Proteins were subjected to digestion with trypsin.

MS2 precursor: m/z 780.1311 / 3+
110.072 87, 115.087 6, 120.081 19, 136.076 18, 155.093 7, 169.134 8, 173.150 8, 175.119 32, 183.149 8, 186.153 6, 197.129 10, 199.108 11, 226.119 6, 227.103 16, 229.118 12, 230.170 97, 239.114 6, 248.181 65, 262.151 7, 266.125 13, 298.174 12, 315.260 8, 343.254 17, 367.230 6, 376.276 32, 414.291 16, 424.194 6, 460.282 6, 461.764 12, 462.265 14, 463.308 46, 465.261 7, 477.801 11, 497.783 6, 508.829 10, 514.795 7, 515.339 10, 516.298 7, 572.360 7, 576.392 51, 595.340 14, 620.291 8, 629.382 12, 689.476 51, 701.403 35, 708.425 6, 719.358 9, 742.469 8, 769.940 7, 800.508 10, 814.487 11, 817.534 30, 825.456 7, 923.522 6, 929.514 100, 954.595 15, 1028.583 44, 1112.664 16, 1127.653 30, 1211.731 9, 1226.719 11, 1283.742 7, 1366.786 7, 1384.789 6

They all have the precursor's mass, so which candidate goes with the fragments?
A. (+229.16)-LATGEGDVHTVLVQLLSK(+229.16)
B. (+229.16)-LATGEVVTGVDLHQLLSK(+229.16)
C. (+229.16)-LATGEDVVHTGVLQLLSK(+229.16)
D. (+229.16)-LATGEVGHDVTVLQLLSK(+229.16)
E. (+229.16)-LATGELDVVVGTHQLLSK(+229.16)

Answer: E, (+229.16)-LATGELDVVVGTHQLLSK(+229.16). The counts of b and y ions that match are 11 for A, 14 for B, 11 for C, 12 for D and 22 for E.

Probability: 99%
Peak labels:
ion	m/z
immonium H	110.072
internal LD	229.118
cleaved tag	230.170
internal TH	239.114
internal HQ	266.125
a1	315.260
b1	343.254
y1	376.276
b2	414.291
internal GTHQ	424.194
y2	463.308
y6++	477.801
b3	515.339
b4	572.360
y3	576.392
y4	689.476
b5	701.403
y5-NH3	800.508
b6	814.487
y5	817.534
b14++	825.456
b7	929.514
y6	954.595
b8	1028.583
y8	1112.664
b9	1127.653
y9	1211.731
b10	1226.719
b11	1283.742
b12-H2O	1366.786
b12	1384.789